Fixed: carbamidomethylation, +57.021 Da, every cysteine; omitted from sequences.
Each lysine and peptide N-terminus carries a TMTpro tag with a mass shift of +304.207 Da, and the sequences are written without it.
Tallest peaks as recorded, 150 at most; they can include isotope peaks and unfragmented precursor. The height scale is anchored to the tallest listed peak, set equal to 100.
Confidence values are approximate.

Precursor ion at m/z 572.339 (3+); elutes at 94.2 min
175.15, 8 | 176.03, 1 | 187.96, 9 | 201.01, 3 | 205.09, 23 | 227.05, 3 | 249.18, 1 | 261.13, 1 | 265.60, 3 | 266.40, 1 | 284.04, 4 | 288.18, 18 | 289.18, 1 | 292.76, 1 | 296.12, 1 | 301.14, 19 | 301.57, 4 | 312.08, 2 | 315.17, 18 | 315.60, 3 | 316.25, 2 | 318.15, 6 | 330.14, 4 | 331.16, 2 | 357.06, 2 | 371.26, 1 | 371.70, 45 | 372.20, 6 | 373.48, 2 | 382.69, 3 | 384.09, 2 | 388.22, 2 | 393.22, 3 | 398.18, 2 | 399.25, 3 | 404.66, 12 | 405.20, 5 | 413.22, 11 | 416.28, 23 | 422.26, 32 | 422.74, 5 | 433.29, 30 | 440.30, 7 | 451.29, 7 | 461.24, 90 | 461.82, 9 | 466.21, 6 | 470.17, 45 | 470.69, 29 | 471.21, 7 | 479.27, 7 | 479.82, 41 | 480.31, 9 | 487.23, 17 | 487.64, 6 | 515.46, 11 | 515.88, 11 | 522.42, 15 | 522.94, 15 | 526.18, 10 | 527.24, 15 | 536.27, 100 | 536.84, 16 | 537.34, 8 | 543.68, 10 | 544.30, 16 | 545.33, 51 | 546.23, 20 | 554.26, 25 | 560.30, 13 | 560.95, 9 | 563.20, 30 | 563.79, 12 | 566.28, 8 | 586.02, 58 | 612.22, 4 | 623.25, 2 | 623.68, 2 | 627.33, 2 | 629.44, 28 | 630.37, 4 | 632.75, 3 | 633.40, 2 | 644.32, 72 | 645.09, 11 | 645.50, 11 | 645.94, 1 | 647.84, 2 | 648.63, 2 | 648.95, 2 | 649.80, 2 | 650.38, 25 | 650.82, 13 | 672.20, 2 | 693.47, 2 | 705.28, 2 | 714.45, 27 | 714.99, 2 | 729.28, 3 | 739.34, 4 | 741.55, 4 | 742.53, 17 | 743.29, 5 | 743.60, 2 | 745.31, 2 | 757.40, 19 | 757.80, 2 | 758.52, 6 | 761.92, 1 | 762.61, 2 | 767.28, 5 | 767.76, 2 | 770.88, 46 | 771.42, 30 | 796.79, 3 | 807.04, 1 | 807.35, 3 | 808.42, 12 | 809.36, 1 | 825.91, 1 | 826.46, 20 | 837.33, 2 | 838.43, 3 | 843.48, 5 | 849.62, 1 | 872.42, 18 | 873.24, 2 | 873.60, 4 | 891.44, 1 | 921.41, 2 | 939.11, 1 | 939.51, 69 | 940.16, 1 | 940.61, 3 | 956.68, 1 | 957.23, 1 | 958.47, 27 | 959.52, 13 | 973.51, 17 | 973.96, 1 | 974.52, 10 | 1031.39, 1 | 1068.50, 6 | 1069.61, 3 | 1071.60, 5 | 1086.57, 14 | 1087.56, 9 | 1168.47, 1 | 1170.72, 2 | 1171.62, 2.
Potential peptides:
* QPVLTDIVEQLR (0.99)
Molecular formula: C70[13C]7H132N18[15N]2O23
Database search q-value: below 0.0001
Labelled peaks: y1 at 175.15; y2 at 288.18; y3-NH3 at 399.25; y3 at 416.28; b5 2+ at 422.26; b1 at 433.29; b6 2+ at 479.82; y8 2+ at 487.23; y4-H2O or b7-H2O 2+ at 527.24; b7 2+ at 536.27; y9 2+ at 544.30; y4 at 545.33; y4 M+1 at 546.23; b8 2+ at 586.02; y5-NH3 at 627.33; b3 at 629.44; b3 M+1 at 630.37; y5 at 644.32; b9 2+ at 650.38; b10 2+ or a4 at 714.45; b4 at 742.53; y6 at 757.40; b11 2+ at 770.88; b5-NH3 at 826.46; b5 at 843.48; y7 at 872.42; y7 M+1 at 873.24; b6 at 958.47; b6 M+1 at 959.52; y8 at 973.51; b7 at 1071.60; y9 at 1086.57; y9 M+1 at 1087.56; b8 at 1170.72; b8 M+1 at 1171.62

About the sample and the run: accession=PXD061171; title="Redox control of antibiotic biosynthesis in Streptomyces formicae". The sample was taken from Streptomyces formicae. Experimental condition: material: whole-cell biomass; medium: SFM agar; time: 5 days growth. The peptides result from digestion with trypsin. Fragment spectra were generated by CID and measured on Orbitrap Eclipse. The fragment scans are low resolution (about ±0.5 m/z).